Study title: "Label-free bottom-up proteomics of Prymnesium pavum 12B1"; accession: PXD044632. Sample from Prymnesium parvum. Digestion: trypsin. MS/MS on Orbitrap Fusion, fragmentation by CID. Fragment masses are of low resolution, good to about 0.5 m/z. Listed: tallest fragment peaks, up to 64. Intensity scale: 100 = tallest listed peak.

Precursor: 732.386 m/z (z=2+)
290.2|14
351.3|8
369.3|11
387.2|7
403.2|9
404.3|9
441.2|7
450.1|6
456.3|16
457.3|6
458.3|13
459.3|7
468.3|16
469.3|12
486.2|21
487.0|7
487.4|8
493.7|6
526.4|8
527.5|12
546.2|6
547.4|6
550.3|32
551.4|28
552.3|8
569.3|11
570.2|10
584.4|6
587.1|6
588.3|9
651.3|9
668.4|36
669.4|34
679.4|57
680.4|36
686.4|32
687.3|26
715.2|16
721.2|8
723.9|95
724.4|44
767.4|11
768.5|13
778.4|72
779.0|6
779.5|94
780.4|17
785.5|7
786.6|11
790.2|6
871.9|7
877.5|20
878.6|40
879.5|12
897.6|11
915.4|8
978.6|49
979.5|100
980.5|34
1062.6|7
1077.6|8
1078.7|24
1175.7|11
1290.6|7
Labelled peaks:
| m/z | ion |
|---|---|
| 290.2 | y2 |
| 369.3 | b4-H2O |
| 387.2 | b4 |
| 403.2 | y3 |
| 458.3 | a5 |
| 468.3 | b5-H2O |
| 486.2 | b5 |
| 487.0 | b5 isotope |
| 550.3 | y4 |
| 569.3 | b6-H2O |
| 668.4 | b7-H2O |
| 679.4 | y5 |
| 686.4 | b7 |
| 724.4 | p-NH3++ |
| 767.4 | b8-H2O |
| 778.4 | y6 |
| 785.5 | b8 |
| 877.5 | y7 |
| 978.6 | y8 |
| 1077.6 | y9 |
Proposed sequence: LGSEVTVVEFLDR
How sure: almost certain, 99%
Modified residues: none | Formula: C65H106N16O22 | Monoisotopic mass: 1462.7668 Da | Intensity explained: 37% | Bonds covered: 8 of 12 | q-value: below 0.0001 | From protein: Dihydrolipoyl dehydrogenase (AB1Y20_007235, A0AB34ITY1) | Position in protein: 235-247 | Neutral mass: 1462.757 Da